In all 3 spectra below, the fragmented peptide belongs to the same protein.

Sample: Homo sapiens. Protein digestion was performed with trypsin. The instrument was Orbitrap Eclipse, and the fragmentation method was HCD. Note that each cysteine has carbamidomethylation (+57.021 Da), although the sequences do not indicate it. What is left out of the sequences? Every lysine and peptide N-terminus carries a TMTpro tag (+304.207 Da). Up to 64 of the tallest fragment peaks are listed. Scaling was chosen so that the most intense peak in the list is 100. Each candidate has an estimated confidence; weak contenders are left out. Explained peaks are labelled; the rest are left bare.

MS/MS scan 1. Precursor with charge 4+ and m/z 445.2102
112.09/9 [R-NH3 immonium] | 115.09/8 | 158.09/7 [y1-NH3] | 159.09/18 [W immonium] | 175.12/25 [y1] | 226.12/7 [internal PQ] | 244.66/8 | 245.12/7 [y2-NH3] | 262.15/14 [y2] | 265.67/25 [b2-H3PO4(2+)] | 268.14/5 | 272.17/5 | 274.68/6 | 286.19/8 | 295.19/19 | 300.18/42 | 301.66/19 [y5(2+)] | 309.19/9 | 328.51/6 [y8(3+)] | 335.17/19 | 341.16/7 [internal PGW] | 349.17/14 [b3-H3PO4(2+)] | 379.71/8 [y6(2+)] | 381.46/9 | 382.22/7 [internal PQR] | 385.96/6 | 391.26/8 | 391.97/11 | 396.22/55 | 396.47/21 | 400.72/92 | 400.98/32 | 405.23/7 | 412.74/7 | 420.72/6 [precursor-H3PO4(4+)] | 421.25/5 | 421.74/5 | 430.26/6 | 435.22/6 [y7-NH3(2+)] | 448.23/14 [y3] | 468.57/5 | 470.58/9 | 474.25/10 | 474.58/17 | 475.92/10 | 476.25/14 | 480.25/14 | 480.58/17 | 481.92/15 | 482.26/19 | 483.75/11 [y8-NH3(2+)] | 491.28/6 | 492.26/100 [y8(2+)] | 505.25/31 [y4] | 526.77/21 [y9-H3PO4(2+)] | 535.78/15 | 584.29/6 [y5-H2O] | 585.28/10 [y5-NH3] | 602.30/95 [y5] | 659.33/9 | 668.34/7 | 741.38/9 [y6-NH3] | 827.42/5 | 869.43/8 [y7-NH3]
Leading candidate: S(+79.97)RS(+79.97)PQRPGWSR, 0.99

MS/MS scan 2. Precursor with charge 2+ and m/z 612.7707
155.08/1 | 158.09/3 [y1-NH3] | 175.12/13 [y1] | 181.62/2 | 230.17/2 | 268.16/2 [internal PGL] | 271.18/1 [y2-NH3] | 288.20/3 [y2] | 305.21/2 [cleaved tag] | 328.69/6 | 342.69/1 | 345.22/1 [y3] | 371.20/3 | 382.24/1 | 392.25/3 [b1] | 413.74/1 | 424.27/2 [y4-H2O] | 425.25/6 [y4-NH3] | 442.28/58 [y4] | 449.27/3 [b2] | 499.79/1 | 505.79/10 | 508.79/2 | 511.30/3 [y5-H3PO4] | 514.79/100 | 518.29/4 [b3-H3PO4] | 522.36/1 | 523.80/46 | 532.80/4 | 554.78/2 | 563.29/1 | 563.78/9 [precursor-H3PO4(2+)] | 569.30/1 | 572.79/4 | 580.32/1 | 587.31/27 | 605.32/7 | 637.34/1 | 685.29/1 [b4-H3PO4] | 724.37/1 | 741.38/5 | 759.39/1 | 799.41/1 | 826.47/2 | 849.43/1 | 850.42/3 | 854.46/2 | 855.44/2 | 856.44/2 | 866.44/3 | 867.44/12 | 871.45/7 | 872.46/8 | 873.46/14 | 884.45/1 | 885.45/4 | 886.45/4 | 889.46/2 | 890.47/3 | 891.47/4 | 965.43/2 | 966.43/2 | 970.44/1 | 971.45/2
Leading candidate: SGS(+79.97)S(+79.97)PGLR, 0.98

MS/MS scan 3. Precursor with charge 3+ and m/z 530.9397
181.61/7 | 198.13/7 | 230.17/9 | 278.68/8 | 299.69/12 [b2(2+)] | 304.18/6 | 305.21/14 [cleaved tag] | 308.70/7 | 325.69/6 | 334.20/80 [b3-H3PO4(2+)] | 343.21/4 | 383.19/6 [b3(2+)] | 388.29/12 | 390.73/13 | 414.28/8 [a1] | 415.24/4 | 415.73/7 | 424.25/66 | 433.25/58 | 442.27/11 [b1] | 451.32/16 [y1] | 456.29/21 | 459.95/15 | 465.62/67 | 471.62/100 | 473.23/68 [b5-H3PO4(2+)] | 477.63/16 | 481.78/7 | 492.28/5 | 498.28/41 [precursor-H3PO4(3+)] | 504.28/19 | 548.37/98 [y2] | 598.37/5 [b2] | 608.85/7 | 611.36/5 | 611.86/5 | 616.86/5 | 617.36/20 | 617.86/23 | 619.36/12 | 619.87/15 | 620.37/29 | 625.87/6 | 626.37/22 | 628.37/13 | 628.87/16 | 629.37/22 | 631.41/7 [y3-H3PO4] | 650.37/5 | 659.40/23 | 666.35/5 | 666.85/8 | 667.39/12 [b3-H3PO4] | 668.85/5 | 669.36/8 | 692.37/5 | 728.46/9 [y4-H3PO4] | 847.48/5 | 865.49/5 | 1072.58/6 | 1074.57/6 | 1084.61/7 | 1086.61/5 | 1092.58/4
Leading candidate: HRS(+79.97)PT(+79.97)PK, 0.99

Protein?
Serine/arginine repetitive matrix protein 2 (SRRM2, Q9UQ35).